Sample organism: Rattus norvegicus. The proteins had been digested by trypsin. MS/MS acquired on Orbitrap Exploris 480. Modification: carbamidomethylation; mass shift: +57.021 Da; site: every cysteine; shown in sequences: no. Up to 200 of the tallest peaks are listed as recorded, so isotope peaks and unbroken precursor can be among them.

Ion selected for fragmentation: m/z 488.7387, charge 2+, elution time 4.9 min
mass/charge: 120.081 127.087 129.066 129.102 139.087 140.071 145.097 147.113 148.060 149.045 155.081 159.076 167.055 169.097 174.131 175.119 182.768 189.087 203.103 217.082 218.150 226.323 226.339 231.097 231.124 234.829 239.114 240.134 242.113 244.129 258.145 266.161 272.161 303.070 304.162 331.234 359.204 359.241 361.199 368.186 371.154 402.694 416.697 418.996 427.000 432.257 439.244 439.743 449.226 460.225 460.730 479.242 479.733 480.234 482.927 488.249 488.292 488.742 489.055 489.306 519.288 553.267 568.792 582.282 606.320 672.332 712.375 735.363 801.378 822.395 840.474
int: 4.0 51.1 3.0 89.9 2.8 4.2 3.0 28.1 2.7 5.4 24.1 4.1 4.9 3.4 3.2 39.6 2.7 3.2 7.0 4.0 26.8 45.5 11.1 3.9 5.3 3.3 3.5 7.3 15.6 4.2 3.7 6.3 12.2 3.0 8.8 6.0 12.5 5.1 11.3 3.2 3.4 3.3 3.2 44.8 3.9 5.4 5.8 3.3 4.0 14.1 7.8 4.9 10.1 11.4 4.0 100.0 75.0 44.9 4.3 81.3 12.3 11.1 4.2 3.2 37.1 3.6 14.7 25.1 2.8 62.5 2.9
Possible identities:
* GPSESSKER (prob. 99%)
Mods: none; Molecular formula: C38H65N13O17; Monoisotopic mass: 975.4621 Da; Bond coverage: 8 of 8; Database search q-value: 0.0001; From protein: D-aminoacyl-tRNA deacylase (Dtd1, B0K014); Organism: Rattus norvegicus
Identified fragments: 175.119: y1, 304.162: y2, 432.257: y3, 519.288: y4, 606.320: y5, 735.363: y6, 368.186: y6++, 822.395: y7, 460.225: y8++, 155.081: b2, 242.113: b3, 371.154: b4, 402.694: y7-H2O++, 127.087: a2, 479.733: precursor-H2O++, 488.742: precursor++, 189.087: SE-CO internal, 217.082: SE internal, 240.134: KE-H2O internal, 258.145: KE internal, 460.730: y8++ M+1, 480.234: precursor-H2O++ M+1